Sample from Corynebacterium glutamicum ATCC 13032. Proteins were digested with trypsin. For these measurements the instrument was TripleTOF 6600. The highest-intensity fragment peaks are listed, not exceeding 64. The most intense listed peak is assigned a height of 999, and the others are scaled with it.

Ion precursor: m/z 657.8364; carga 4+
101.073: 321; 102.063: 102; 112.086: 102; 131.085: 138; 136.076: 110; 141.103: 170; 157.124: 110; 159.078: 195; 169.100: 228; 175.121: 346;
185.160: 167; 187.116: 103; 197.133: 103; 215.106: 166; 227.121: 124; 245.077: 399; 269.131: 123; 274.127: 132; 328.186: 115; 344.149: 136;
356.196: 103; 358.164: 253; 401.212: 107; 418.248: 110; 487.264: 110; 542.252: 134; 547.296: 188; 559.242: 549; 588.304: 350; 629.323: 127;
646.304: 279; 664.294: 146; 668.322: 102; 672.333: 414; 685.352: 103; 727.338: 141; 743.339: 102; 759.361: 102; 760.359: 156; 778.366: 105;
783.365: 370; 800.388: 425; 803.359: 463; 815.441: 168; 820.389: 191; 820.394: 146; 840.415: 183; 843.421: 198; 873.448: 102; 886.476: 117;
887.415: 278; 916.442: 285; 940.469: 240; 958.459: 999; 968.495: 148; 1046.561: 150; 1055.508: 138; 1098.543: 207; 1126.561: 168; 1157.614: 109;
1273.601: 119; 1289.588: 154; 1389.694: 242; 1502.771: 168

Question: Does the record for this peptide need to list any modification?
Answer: No reportable modification.

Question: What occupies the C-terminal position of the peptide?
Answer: It is arginine (R).

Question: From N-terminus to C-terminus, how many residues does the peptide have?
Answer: 24 residues long.

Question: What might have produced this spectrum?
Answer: ASQITRGEDPALVDELISADESRR
Confidence: 0.99

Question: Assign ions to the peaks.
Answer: 175.121 is y1 +R, 418.248 is y3 +SR, 547.296 is y4 +E, 820.389 is y7 +SAD, 1046.561 is y9 +LI, 588.304 is y10²⁺ +E, 1389.694 is y12 +VD, 1502.771 is y13 +L, 159.078 is b2 +AS, 843.421 is b8, 958.459 is b9 +D, 1055.508 is b10 +P, 1126.561 is b11 +A, 803.359 is y7-NH3, 916.442 is y8-NH3, 1273.601 is y11-NH3, 783.365 is b15-NH3²⁺, 815.441 is a8, 328.186 is internal LVD, 112.086 is Imm-R-NH3

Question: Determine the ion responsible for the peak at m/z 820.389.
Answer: mz=820.389; ion=y7; description=the last 7 residues (SADESRR), charge 1+